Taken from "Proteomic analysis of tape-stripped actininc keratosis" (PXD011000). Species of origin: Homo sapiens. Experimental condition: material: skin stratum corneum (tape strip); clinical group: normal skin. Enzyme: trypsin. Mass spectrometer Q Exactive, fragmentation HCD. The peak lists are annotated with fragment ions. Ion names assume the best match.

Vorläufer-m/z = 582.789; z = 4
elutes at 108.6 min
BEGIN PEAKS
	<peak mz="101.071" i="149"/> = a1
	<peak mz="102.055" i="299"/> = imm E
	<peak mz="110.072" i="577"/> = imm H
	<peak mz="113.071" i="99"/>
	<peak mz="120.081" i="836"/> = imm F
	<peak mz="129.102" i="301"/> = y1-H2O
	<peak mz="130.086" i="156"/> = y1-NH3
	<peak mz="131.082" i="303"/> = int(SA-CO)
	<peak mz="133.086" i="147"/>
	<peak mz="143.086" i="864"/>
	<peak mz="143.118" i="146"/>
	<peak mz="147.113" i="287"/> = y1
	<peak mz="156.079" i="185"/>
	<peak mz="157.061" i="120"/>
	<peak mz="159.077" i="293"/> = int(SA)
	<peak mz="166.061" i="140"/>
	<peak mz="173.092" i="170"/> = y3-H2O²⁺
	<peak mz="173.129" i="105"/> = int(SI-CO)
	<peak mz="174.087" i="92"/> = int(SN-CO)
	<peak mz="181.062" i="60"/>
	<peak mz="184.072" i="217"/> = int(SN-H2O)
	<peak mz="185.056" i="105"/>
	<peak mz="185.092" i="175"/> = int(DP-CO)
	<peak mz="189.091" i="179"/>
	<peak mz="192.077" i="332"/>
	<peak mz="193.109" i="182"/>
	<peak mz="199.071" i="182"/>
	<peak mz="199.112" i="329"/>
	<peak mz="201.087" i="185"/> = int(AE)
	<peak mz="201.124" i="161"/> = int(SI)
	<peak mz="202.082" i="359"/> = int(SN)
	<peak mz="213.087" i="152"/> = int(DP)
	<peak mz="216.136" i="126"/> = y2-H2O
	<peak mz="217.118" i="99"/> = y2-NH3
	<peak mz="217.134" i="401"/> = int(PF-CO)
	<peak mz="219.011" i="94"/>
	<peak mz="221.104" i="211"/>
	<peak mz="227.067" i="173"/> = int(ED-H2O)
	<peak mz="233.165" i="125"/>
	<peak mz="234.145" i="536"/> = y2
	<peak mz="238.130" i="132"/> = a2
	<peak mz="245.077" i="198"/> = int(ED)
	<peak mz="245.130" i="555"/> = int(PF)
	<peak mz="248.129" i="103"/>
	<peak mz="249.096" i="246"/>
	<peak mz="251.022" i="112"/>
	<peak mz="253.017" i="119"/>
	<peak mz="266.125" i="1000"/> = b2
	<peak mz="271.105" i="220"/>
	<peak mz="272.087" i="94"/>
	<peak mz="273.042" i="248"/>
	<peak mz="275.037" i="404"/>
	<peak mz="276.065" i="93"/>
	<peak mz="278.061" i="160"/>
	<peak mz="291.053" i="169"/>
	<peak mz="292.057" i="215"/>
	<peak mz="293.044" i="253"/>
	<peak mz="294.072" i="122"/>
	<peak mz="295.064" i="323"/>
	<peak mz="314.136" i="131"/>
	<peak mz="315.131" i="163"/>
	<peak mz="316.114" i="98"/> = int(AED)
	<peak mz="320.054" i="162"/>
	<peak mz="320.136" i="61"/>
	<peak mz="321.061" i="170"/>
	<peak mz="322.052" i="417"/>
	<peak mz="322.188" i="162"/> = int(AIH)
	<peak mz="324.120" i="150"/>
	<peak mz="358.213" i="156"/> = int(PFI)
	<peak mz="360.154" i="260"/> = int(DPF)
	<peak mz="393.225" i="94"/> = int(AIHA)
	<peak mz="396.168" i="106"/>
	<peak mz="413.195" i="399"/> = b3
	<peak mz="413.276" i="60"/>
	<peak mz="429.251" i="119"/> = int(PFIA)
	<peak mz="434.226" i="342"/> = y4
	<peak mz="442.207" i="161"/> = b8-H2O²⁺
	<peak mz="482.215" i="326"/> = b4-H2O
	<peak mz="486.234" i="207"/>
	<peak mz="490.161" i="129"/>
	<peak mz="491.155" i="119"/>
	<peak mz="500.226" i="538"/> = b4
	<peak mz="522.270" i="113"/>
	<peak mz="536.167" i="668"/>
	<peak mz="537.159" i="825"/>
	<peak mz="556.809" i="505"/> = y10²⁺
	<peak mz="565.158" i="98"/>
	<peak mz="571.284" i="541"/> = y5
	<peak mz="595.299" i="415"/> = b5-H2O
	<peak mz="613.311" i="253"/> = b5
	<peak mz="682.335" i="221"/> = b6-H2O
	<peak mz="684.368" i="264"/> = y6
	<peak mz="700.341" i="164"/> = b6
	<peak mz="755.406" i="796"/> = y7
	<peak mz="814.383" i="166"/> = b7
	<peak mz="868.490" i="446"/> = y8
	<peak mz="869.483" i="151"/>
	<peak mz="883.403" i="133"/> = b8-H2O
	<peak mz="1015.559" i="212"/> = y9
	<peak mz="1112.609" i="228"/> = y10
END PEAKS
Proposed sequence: [Carbamidomethyl]-AHFSISNSAEDPFIAIHAESK
Match confidence: toss-up
Also possible: AH[Carbamidomethyl]FSISNSAEDPFIAIHAESK, long shot